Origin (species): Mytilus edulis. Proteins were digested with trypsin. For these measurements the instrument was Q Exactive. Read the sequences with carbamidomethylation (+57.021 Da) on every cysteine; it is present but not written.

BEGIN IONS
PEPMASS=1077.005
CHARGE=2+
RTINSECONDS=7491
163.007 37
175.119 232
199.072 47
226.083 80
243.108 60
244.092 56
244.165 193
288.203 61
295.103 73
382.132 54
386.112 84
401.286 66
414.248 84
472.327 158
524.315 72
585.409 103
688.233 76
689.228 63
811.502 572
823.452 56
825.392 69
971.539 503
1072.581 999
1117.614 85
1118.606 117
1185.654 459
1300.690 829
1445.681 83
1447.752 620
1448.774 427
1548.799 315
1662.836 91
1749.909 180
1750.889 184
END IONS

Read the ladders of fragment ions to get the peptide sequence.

The precursor sits at m/z 1077.005 with charge 2+, so the neutral mass is 2151.995 Da.

Starting from water plus a proton (19.018), the y series reads from the C-terminus:
y1 175.119: +156.101 = R
y2 288.203: +113.084 = L/I
y3 401.286: +113.083 = L/I
y4 472.327: +71.041 = A
y5 585.409: +113.082 = L/I
y7 811.502: +226.093 = possibly E + P (order not shown)
y8 971.539: +160.037 = C(+57.02)
y9 1072.581: +101.042 = T
y10 1185.654: +113.073 = L/I
y11 1300.690: +115.036 = D
y12 1447.752: +147.062 = F
y13 1548.799: +101.047 = T
y14 1662.836: +114.037 = N
From the end of the y ladder to the whole peptide (MH+): 490.17 = a gap of unknown composition

Sequence with mass gaps: [gap 490.17]NTFDLTC[gap 226.093]LALLR. Mass does not tell L from I, so L stands for either.

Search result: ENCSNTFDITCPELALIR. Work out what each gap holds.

490.17: ENC[Carbamidomethyl]S, 490.148 by calculation
226.093: PE, 226.095 by calculation
Calculated mass 2151.993 Da; observed 2151.995 Da.

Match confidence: 0.99
Fragment matches:
- y1 +R, 175.119
- y2 +I, 288.203
- y3 +L, 401.286
- y4 +A, 472.327
- y5 +L, 585.409
- y7 +PE, 811.502
- y8 +C, 971.539
- y9 +T, 1072.581
- y10 +I, 1185.654
- y11 +D, 1300.690
- y12 +F, 1447.752
- y13 +T, 1548.799
- y14 +N, 1662.836
- y15 +S, 1749.909
- b2 +EN, 244.092
- b2-H2O, 226.083
- b3-H2O, 386.112
- b6-H2O, 688.233
- b6-NH3, 689.228